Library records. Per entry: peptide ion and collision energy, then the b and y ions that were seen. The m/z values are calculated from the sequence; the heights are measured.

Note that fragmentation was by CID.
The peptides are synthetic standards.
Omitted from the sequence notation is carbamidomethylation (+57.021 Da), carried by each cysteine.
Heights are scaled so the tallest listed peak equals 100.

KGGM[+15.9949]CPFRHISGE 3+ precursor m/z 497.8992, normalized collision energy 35
1. 148.060:6 [y1+]
2. 186.124:1 [b2+]
3. 195.594:1 [b4++]
4. 205.082:11 [y2+]
5. 243.145:1 [b3+]
6. 292.114:12 [y3+]
7. 324.136:1 [b6++]
8. 349.683:1 [y6++]
9. 390.181:1 [b4+]
10. 397.670:1 [b7++]
11. 405.198:4 [y4+]
12. 423.217:1 [y7++]
13. 475.720:4 [b8++]
14. 542.257:3 [y5+]
15. 544.250:24 [b9++]
16. 550.211:2 [b5+]
17. 551.759:2 [y9++]
18. 600.792:32 [b10++]
19. 625.276:1 [y10++]
20. 644.308:37 [b11++]
21. 647.264:1 [b6+]
22. 653.787:6 [y11++]
23. 672.819:34 [b12++]
24. 682.298:100 [y12++]
25. 698.358:3 [y6+]
26. 794.332:1 [b7+]
27. 845.426:1 [y7+]
28. 942.479:2 [y8+]
29. 950.434:1 [b8+]
30. 1087.492:1 [b9+]
31. 1102.510:1 [y9+]

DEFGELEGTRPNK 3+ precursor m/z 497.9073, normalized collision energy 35
1. 147.113:1 [y1+]
2. 179.608:1 [y3++]
3. 245.077:22 [b2+]
4. 261.156:1 [y2+]
5. 308.182:1 [y5++]
6. 336.693:3 [y6++]
7. 358.208:1 [y3+]
8. 392.145:4 [b3+]
9. 401.214:3 [y7++]
10. 449.167:2 [b4+]
11. 457.756:7 [y8++]
12. 514.310:1 [y4+]
13. 522.278:4 [y9++]
14. 550.788:40 [y10++]
15. 578.209:1 [b5+]
16. 615.357:2 [y5+]
17. 616.283:1 [b11++]
18. 624.323:100 [y11++]
19. 672.379:1 [y6+]
20. 673.305:1 [b12++]
21. 688.844:1 [y12++]
22. 691.293:1 [b6+]
23. 801.421:1 [y7+]
24. 820.336:1 [b7+]
25. 877.357:1 [b8+]
26. 1134.506:1 [b10+]

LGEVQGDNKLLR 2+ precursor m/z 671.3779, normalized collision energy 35
1. 288.203:8 [y2+]
2. 300.155:21 [b3+]
3. 379.730:1 [y6++]
4. 399.224:12 [b4+]
5. 401.287:14 [y3+]
6. 408.240:1 [y7++]
7. 471.238:1 [b9++]
8. 472.270:10 [y8++]
9. 521.804:57 [y9++]
10. 527.282:8 [b5+]
11. 529.382:6 [y4+]
12. 584.304:2 [b6+]
13. 584.322:2 [b11++]
14. 586.325:24 [y10++]
15. 614.836:37 [y11++]
16. 643.425:46 [y5+]
17. 699.331:9 [b7+]
18. 758.452:12 [y6+]
19. 813.374:2 [b8+]
20. 815.473:100 [y7+]
21. 941.469:4 [b9+]
22. 943.532:73 [y8+]
23. 1042.600:11 [y9+]
24. 1054.553:6 [b10+]
25. 1167.637:12 [b11+]
26. 1171.643:1 [y10+]
27. 1228.664:1 [y11+]

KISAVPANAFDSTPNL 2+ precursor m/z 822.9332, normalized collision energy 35
1. 242.186:1 [b2+]
2. 246.145:1 [y2+]
3. 329.218:1 [b3+]
4. 343.198:25 [y3+]
5. 400.255:2 [b4+]
6. 444.245:2 [y4+]
7. 499.324:60 [b5+]
8. 500.285:12 [b10++]
9. 531.277:1 [y5+]
10. 596.377:1 [b6+]
11. 601.314:1 [b12++]
12. 646.304:2 [y6+]
13. 651.838:1 [b13++]
14. 667.414:3 [b7+]
15. 700.364:1 [b14++]
16. 757.386:5 [b15++]
17. 781.457:5 [b8+]
18. 793.373:5 [y7+]
19. 852.494:6 [b9+]
20. 864.410:3 [y8+]
21. 978.453:2 [y9+]
22. 999.562:7 [b10+]
23. 1049.490:1 [y10+]
24. 1114.589:6 [b11+]
25. 1146.543:100 [y11+]
26. 1201.621:4 [b12+]
27. 1245.611:4 [y12+]
28. 1302.669:47 [b13+]
29. 1316.648:1 [y13+]
30. 1399.722:1 [b14+]
31. 1403.680:3 [y14+]
32. 1513.765:1 [b15+]
33. 1516.764:1 [y15+]

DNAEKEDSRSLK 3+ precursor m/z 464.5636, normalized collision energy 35
1. 147.113:2 [y1+]
2. 174.118:1 [y3++]
3. 230.077:6 [b2+]
4. 252.169:1 [y4++]
5. 260.197:1 [y2+]
6. 295.685:100 [y5++]
7. 301.114:2 [b3+]
8. 344.151:1 [b6++]
9. 347.229:1 [y3+]
10. 353.198:4 [y6++]
11. 417.719:10 [y7++]
12. 430.157:4 [b4+]
13. 445.180:6 [b8++]
14. 481.767:8 [y8++]
15. 503.330:1 [y4+]
16. 523.231:1 [b9++]
17. 546.288:10 [y9++]
18. 558.252:1 [b5+]
19. 566.747:2 [b10++]
20. 581.807:31 [y10++]
21. 590.362:3 [y5+]
22. 623.289:6 [b11++]
23. 638.828:3 [y11++]
24. 687.294:3 [b6+]
25. 705.389:1 [y6+]
26. 802.321:29 [b7+]
27. 834.432:1 [y7+]
28. 889.353:1 [b8+]

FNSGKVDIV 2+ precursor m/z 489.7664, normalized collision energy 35
1. 231.170:7 [y2+]
2. 262.119:61 [b2+]
3. 287.184:6 [y5++]
4. 317.171:1 [b6++]
5. 346.197:1 [y3+]
6. 349.151:9 [b3+]
7. 359.211:8 [y7++]
8. 374.685:3 [b7++]
9. 406.172:1 [b4+]
10. 416.232:2 [y8++]
11. 431.227:54 [b8++]
12. 445.266:3 [y4+]
13. 534.267:5 [b5+]
14. 573.361:1 [y5+]
15. 630.382:21 [y6+]
16. 633.336:5 [b6+]
17. 717.414:100 [y7+]
18. 748.362:16 [b7+]
19. 831.457:5 [y8+]
20. 861.446:62 [b8+]

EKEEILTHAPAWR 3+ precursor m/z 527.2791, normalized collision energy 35
1. 175.119:3 [y1+]
2. 181.103:1 [y2++]
3. 194.097:1 [b3++]
4. 258.145:3 [b2+]
5. 265.148:10 [y4++]
6. 300.666:6 [y5++]
7. 315.161:4 [b5++]
8. 361.198:3 [y2+]
9. 369.196:37 [y6++]
10. 387.187:2 [b3+]
11. 419.720:21 [y7++]
12. 422.227:1 [b7++]
13. 432.235:4 [y3+]
14. 476.262:29 [y8++]
15. 490.756:6 [b8++]
16. 516.230:58 [b4+]
17. 529.288:46 [y4+]
18. 532.804:21 [y9++]
19. 597.325:18 [y10++]
20. 600.325:36 [y5+]
21. 610.320:1 [b11++]
22. 629.314:9 [b5+]
23. 661.846:100 [y11++]
24. 703.359:2 [b12++]
25. 737.384:9 [y6+]
26. 742.398:1 [b6+]
27. 838.432:4 [y7+]
28. 843.446:2 [b7+]
29. 951.516:1 [y8+]
30. 980.505:1 [b8+]
31. 1051.542:1 [b9+]
32. 1064.600:1 [y9+]
33. 1148.595:1 [b10+]
34. 1193.643:1 [y10+]

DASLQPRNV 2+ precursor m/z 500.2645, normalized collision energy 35
1. 187.071:3 [b2+]
2. 232.129:1 [y2+]
3. 243.145:1 [y4++]
4. 274.103:5 [b3+]
5. 307.174:2 [y5++]
6. 363.716:1 [y6++]
7. 384.704:2 [b7++]
8. 387.187:8 [b4+]
9. 388.230:3 [y3+]
10. 407.233:10 [y7++]
11. 441.725:15 [b8++]
12. 442.751:7 [y8++]
13. 485.283:100 [y4+]
14. 515.246:28 [b5+]
15. 612.299:1 [b6+]
16. 613.342:39 [y5+]
17. 726.426:6 [y6+]
18. 768.400:3 [b7+]
19. 813.458:6 [y7+]
20. 882.443:1 [b8+]
21. 884.495:1 [y8+]

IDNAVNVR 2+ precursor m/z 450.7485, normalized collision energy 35
1. 175.119:7 [y1+]
2. 229.118:38 [b2+]
3. 244.153:1 [y4++]
4. 274.187:9 [y2+]
5. 279.672:1 [y5++]
6. 336.693:13 [y6++]
7. 343.161:14 [b3+]
8. 388.230:59 [y3+]
9. 394.206:2 [y7++]
10. 414.198:35 [b4+]
11. 487.299:89 [y4+]
12. 513.267:16 [b5+]
13. 558.336:31 [y5+]
14. 627.310:3 [b6+]
15. 672.379:100 [y6+]
16. 726.378:3 [b7+]
17. 787.406:28 [y7+]

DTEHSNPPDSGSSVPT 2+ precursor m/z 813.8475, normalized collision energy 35
1. 316.187:1 [y3+]
2. 346.124:1 [b3+]
3. 403.219:1 [y4+]
4. 483.183:1 [b4+]
5. 490.251:1 [y5+]
6. 497.199:1 [b9++]
7. 540.715:1 [b10++]
8. 547.272:1 [y6+]
9. 569.226:1 [b11++]
10. 570.215:1 [b5+]
11. 612.742:1 [b12++]
12. 634.304:1 [y7+]
13. 641.289:1 [y13++]
14. 656.258:3 [b13++]
15. 684.258:19 [b6+]
16. 705.792:30 [b14++]
17. 705.810:30 [y14++]
18. 749.331:1 [y8+]
19. 754.318:7 [b15++]
20. 756.334:2 [y15++]
21. 781.311:3 [b7+]
22. 846.384:2 [y9+]
23. 878.364:1 [b8+]
24. 943.437:23 [y10+]
25. 993.391:4 [b9+]
26. 1057.480:1 [y11+]
27. 1080.423:3 [b10+]
28. 1137.444:1 [b11+]
29. 1144.512:1 [y12+]
30. 1224.476:2 [b12+]
31. 1281.571:1 [y13+]
32. 1311.508:3 [b13+]
33. 1410.577:100 [b14+]
34. 1410.613:100 [y14+]

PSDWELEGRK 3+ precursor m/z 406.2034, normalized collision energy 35
1. 147.113:1 [y1+]
2. 152.111:1 [y2++]
3. 180.621:5 [y3++]
4. 185.092:4 [b2+]
5. 245.143:3 [y4++]
6. 300.119:12 [b3+]
7. 301.685:69 [y5++]
8. 303.214:2 [y2+]
9. 360.235:37 [y3+]
10. 366.206:1 [y6++]
11. 459.246:35 [y7++]
12. 486.198:12 [b4+]
13. 489.278:57 [y4+]
14. 516.759:29 [y8++]
15. 535.749:6 [b9++]
16. 560.275:100 [y9++]
17. 602.362:21 [y5+]
18. 615.241:49 [b5+]
19. 728.325:7 [b6+]
20. 731.405:3 [y6+]
21. 857.368:1 [b7+]
22. 917.484:1 [y7+]

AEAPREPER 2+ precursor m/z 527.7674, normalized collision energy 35
1. 175.119:16 [y1+]
2. 201.087:7 [b2+]
3. 304.162:1 [y2+]
4. 327.664:1 [b6++]
5. 343.683:4 [y5++]
6. 376.190:6 [b7++]
7. 392.209:10 [y6++]
8. 401.214:28 [y3+]
9. 427.728:100 [y7++]
10. 440.712:15 [b8++]
11. 492.249:25 [y8++]
12. 654.321:38 [b6+]
13. 686.358:5 [y5+]
14. 783.411:1 [y6+]
15. 854.448:3 [y7+]
16. 880.416:25 [b8+]

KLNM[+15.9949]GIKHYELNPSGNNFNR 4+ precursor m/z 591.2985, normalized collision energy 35
1. 175.119:1 [y1+]
2. 178.618:1 [b3++]
3. 218.619:1 [y3++]
4. 242.186:1 [b2+]
5. 252.136:1 [b4++]
6. 267.827:1 [b7+++]
7. 275.640:2 [y4++]
8. 280.647:1 [b5++]
9. 289.162:5 [y2+]
10. 313.513:1 [b8+++]
11. 332.662:4 [y5++]
12. 337.189:1 [b6++]
13. 356.229:1 [b3+]
14. 361.172:4 [y6++]
15. 367.867:1 [b9+++]
16. 401.236:1 [b7++]
17. 404.688:1 [y7++]
18. 410.882:1 [b10+++]
19. 436.230:22 [y3+]
20. 448.576:3 [b11+++]
21. 453.215:65 [y8++]
22. 469.766:3 [b8++]
23. 486.590:34 [b12+++]
24. 503.265:1 [b4+]
25. 510.236:7 [y9++]
26. 518.941:9 [b13+++]
27. 521.243:1 [y13+++]
28. 547.952:53 [b14+++]
29. 550.273:14 [y4+]
30. 551.297:7 [b9++]
31. 566.778:17 [y10++]
32. 566.959:17 [b15+++]
33. 601.636:1 [y15+++]
34. 604.974:12 [b16+++]
35. 615.819:5 [b10++]
36. 620.643:1 [y16+++]
37. 631.300:4 [y11++]
38. 642.988:32 [b17+++]
39. 664.316:13 [y5+]
40. 672.361:15 [b11++]
41. 673.370:7 [b6+]
42. 692.011:12 [b18+++]
43. 707.669:2 [y18+++]
44. 712.831:2 [y12++]
45. 721.338:53 [y6+]
46. 729.382:100 [b12++]
47. 745.364:4 [y19+++]
48. 781.361:1 [y13++]
49. 801.465:5 [b7+]
50. 808.370:5 [y7+]
51. 821.424:15 [b14++]
52. 845.408:1 [y14++]
53. 849.935:12 [b15++]
54. 905.422:12 [y8+]
55. 930.461:1 [y16++]
56. 938.524:1 [b8+]
57. 963.978:1 [b17++]
58. 1019.465:1 [y9+]
59. 1037.512:1 [b18++]
60. 1132.549:1 [y10+]
61. 1343.714:1 [b11+]

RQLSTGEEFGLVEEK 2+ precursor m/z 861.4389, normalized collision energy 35
1. 276.155:13 [y2+]
2. 285.167:3 [b2+]
3. 386.701:2 [b7++]
4. 398.251:7 [b3+]
5. 405.198:23 [y3+]
6. 411.224:3 [y7++]
7. 451.222:4 [b8++]
8. 485.283:14 [b4+]
9. 504.266:31 [y4+]
10. 524.757:3 [b9++]
11. 540.266:4 [y9++]
12. 553.267:15 [b10++]
13. 568.777:8 [y10++]
14. 586.331:11 [b5+]
15. 609.809:10 [b11++]
16. 617.350:13 [y5+]
17. 619.301:9 [y11++]
18. 643.352:5 [b6+]
19. 659.344:10 [b12++]
20. 662.817:8 [y12++]
21. 674.372:32 [y6+]
22. 719.359:8 [y13++]
23. 723.865:6 [b13++]
24. 772.395:47 [b7+]
25. 783.388:11 [y14++]
26. 788.386:7 [b14++]
27. 821.440:59 [y7+]
28. 901.437:69 [b8+]
29. 950.483:20 [y8+]
30. 1048.506:48 [b9+]
31. 1079.526:3 [y9+]
32. 1105.527:52 [b10+]
33. 1136.547:8 [y10+]
34. 1218.611:97 [b11+]
35. 1237.595:10 [y11+]
36. 1317.680:100 [b12+]
37. 1324.627:12 [y12+]
38. 1437.711:5 [y13+]
39. 1446.722:73 [b13+]
40. 1565.769:3 [y14+]
41. 1575.765:42 [b14+]